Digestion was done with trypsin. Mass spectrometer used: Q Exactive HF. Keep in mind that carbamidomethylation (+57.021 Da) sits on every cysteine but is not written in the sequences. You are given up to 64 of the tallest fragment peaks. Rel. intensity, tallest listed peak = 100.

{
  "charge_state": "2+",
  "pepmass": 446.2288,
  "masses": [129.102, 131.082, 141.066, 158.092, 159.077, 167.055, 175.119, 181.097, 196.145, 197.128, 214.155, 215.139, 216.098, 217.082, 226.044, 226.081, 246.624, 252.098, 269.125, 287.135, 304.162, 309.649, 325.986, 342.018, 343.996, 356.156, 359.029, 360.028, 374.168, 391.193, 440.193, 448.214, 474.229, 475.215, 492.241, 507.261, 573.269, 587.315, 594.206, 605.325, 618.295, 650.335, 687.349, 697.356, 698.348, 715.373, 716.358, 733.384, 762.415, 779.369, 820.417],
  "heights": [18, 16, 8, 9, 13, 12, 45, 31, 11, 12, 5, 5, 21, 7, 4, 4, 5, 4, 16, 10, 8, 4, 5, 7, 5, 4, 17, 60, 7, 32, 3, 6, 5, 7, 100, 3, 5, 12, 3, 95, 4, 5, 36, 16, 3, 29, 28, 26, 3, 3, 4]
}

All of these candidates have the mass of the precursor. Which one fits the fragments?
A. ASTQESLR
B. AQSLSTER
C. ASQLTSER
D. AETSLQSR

C, i.e. ASQLTSER. How many b and y ions match? 4 for A, 7 for B, 10 for C and 2 for D.

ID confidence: firm, 99%
Fragment ions: 131.082 is a2, 141.066 is b2-H2O, 158.092 is y1-NH3, 159.077 is b2, 175.119 is y1, 197.128 is int LT-H2O, 215.139 is int LT, 216.098 is int SQ, 217.082 is int SE, 246.624 is y4^2, 269.125 is b3-H2O, 287.135 is b3, 304.162 is y2, 374.168 is y3-NH3, 391.193 is y3, 474.229 is y4-H2O, 475.215 is y4-NH3, 492.241 is y4, 587.315 is y5-H2O, 605.325 is y5, 715.373 is y6-H2O, 716.358 is y6-NH3, 733.384 is y6, 820.417 is y7